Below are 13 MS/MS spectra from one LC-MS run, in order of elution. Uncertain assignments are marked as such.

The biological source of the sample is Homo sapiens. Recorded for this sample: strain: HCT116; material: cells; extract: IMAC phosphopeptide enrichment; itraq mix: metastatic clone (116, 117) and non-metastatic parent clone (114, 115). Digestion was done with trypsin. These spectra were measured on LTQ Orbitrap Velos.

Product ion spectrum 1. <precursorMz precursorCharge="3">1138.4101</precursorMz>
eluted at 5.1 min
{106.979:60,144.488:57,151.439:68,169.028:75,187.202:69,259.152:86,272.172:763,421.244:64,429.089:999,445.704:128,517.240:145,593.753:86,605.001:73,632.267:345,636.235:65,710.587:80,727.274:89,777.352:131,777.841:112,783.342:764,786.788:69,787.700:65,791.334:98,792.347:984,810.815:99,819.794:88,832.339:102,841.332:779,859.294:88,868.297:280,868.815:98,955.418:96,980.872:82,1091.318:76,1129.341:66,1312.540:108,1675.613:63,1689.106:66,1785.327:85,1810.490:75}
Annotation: no ion series assigned
Putative IDs: not identified

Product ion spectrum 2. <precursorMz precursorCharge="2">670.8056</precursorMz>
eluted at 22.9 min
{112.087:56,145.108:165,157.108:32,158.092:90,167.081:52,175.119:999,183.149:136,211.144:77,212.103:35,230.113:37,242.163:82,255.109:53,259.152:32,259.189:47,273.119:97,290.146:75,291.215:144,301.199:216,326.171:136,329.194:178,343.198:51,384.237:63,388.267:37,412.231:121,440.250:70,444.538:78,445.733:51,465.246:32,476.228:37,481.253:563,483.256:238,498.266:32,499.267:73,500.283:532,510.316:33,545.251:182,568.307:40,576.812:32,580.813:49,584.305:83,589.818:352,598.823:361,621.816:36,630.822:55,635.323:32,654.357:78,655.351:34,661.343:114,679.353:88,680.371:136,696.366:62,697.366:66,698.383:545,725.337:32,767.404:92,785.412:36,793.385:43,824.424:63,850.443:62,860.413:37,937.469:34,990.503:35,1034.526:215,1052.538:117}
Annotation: no ion series assigned
Putative IDs: not identified

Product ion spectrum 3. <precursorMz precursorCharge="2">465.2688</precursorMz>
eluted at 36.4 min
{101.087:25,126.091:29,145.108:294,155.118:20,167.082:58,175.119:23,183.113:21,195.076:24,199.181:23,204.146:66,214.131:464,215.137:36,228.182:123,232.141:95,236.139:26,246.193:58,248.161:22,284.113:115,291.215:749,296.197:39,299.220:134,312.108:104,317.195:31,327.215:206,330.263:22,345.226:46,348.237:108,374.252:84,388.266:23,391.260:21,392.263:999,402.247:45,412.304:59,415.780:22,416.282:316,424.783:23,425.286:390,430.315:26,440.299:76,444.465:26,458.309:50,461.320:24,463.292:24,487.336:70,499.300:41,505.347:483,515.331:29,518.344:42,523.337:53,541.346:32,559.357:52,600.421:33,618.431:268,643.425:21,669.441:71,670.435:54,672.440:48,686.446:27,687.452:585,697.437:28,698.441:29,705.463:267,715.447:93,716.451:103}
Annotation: no ion series assigned
Putative IDs: no confident match

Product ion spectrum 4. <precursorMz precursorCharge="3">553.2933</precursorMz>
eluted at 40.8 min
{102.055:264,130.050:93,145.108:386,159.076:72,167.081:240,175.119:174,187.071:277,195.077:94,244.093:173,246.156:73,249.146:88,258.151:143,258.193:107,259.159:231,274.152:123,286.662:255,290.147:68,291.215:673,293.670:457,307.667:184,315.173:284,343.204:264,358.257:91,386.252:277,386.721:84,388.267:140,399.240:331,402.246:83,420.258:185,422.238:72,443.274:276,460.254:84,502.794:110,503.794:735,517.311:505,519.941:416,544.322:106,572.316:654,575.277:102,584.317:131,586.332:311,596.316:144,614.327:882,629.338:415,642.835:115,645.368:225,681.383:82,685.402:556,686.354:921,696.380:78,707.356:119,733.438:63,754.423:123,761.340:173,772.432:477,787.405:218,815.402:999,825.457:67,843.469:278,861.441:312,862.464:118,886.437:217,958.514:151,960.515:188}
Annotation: y1+ (175.119), y2+ (246.156), y5++ (258.151), y6+ (572.316), y6++ (286.662), y8+ (772.432), y8++ (386.721), b5+ (586.332), b8+ (886.437), y5-H2O++ (249.146), y8-H2O+ (754.423), b6-H2O+ (696.380), imm E (102.055), whole tag (145.108)
Putative IDs:
- [+144.1021]-AEAGLQDGISGPATAR: 0.30

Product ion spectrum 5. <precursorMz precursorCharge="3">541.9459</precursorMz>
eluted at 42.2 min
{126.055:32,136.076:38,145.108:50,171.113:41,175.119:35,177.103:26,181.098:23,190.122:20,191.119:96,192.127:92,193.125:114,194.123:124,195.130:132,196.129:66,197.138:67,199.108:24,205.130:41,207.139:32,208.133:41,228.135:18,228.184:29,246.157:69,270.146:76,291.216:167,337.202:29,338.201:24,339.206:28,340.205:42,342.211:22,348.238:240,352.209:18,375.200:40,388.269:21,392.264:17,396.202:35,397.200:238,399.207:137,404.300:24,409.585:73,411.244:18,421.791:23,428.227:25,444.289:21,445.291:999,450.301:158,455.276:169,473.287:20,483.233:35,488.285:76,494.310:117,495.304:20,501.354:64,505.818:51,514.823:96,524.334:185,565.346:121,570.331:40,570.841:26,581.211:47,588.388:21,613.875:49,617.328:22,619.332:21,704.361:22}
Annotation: no ion series assigned
Putative IDs: not identified

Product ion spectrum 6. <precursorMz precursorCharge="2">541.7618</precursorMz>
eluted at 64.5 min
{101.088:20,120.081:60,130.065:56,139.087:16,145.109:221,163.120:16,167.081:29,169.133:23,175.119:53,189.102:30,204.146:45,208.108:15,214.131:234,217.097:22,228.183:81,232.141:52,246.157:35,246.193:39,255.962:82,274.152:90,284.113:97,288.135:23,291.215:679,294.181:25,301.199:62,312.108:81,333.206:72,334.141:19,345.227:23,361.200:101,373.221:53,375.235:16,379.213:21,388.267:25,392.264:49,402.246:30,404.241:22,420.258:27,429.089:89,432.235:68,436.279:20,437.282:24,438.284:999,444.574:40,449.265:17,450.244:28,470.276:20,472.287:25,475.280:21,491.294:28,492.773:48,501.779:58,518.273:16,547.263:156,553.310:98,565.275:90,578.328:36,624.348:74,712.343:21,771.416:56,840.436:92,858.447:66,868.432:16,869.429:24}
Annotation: no ion series assigned
Putative IDs: no confident match

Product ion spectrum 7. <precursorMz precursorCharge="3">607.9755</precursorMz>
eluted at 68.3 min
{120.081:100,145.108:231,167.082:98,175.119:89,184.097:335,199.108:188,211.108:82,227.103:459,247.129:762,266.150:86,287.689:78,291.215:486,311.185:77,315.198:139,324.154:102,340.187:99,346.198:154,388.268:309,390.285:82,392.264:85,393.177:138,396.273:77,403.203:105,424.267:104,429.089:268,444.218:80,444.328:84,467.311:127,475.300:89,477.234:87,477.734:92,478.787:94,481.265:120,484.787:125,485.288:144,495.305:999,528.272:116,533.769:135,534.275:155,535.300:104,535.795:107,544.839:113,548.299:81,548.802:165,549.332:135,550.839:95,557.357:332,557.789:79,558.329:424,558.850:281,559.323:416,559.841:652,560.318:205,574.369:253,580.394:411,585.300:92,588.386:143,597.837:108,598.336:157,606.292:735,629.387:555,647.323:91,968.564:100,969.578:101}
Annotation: no ion series assigned
Putative IDs: not identified

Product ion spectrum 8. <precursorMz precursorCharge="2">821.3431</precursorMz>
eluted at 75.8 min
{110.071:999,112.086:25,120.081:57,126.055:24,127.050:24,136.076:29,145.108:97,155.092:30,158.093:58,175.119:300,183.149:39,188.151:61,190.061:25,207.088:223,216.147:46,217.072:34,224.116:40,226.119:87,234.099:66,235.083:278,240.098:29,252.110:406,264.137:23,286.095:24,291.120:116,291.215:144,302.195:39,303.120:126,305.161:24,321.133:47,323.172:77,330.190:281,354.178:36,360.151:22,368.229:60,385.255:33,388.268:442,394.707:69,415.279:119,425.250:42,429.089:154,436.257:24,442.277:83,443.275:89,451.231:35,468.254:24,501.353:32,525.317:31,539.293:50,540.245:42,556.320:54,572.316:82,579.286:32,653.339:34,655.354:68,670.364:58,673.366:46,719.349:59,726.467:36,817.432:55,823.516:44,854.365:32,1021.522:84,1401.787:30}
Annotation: no ion series assigned
Putative IDs: no confident match

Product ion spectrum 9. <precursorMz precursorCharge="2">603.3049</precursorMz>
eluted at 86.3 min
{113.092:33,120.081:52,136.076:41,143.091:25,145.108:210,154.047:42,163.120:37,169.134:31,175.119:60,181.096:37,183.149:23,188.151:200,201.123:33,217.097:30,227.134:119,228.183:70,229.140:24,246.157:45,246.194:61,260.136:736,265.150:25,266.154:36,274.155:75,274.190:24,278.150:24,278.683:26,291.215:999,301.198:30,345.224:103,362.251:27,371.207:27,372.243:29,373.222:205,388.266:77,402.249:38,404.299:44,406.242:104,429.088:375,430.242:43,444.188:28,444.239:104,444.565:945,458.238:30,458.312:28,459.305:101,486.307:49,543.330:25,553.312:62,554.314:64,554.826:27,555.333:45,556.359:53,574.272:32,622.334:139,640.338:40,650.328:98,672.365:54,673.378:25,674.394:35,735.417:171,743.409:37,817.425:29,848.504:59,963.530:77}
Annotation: y1+ (291.215), y2+ (406.242), y3+ (553.312), b1+ (260.136), b2+ (373.222), b3+ (486.307), y1-NH3+ (274.190), y4-H3PO4+ (622.334), y5-H3PO4+ (735.417), y6-H3PO4+ (848.504), b4-H3PO4+ (555.333), b6-H3PO4+ (817.425), a2+ (345.224), a3+ (458.312), precursor-H3PO4++ (554.314), imm F (120.081)
Putative IDs:
- [+144.1021]-DILS[+79.9663]FDK[+144.1021]: 0.85

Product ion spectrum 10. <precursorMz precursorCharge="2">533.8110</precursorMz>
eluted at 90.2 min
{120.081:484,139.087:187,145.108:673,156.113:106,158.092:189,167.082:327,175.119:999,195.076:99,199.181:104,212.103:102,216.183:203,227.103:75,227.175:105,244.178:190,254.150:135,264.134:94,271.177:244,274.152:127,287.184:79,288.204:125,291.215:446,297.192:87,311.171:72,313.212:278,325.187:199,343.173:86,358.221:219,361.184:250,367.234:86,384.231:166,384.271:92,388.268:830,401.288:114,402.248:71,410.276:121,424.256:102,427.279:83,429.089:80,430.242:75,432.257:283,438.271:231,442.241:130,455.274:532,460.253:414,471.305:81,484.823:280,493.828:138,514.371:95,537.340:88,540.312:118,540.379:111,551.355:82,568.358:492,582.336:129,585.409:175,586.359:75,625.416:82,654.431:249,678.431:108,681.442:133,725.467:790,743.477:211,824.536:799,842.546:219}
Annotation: y1+ (175.119), y2+ (288.204), y3+ (401.288), y4+ (514.371), y5+ (585.409), y1-NH3+ (158.092), y2-NH3+ (271.177), y6-H3PO4+ (654.431), b4-H3PO4+ (455.274), b5-H3PO4+ (568.358), b6-H3PO4+ (681.442), precursor-H3PO4++ (484.823), whole tag (145.108)
Putative IDs:
- [+144.1021]-LGS[+79.9663]ALLIR: 0.95

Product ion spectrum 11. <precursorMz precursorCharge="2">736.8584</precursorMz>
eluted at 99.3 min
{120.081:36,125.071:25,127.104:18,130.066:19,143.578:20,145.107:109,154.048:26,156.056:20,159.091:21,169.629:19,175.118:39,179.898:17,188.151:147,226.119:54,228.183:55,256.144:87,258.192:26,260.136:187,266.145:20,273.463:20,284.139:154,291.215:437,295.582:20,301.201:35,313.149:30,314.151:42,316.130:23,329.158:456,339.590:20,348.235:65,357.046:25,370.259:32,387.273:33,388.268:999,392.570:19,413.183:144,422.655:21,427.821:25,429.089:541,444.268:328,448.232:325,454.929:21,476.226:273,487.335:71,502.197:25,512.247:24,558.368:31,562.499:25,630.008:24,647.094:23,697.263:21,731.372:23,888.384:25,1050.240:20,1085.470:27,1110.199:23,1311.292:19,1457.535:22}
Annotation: y1+ (291.215), y2+ (388.268), y3+ (487.335), b1+ (260.136), y2-H2O+ (370.259), b2-H3PO4+ (329.158), b3-H3PO4+ (476.226), b6-H3PO4+ (888.384), internal PW-CO (256.144), internal PW (284.139), internal WE (316.130), internal PWE (413.183), internal PWEV (512.247), imm F (120.081), imm W (159.091), whole tag (145.107)
Putative IDs:
- [+144.1021]-DS[+79.9663]FPWEVPK[+144.1021]: 0.75

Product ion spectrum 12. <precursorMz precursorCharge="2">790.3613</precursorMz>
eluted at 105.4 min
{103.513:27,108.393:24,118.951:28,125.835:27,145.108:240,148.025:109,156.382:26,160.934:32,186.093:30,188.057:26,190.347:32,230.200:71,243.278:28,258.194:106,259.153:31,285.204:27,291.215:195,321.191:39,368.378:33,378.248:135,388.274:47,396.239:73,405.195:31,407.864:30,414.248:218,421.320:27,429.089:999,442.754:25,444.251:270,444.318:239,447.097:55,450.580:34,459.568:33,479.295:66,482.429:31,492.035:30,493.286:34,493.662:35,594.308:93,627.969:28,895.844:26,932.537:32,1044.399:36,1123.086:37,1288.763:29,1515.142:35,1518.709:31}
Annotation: no ion series assigned
Putative IDs: no reliable match

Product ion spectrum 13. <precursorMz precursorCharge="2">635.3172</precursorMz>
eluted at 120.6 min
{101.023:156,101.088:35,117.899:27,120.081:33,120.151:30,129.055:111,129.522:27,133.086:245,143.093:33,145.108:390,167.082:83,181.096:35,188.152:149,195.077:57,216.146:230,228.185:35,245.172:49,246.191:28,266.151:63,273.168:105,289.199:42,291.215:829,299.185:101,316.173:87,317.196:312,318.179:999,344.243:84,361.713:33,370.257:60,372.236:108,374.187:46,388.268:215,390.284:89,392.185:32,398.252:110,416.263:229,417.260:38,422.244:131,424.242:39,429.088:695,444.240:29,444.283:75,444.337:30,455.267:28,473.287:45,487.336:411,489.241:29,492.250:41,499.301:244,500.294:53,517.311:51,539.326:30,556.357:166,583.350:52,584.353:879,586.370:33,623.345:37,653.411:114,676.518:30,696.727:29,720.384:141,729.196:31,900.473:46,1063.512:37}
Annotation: no ion series assigned
Putative IDs: no reliable match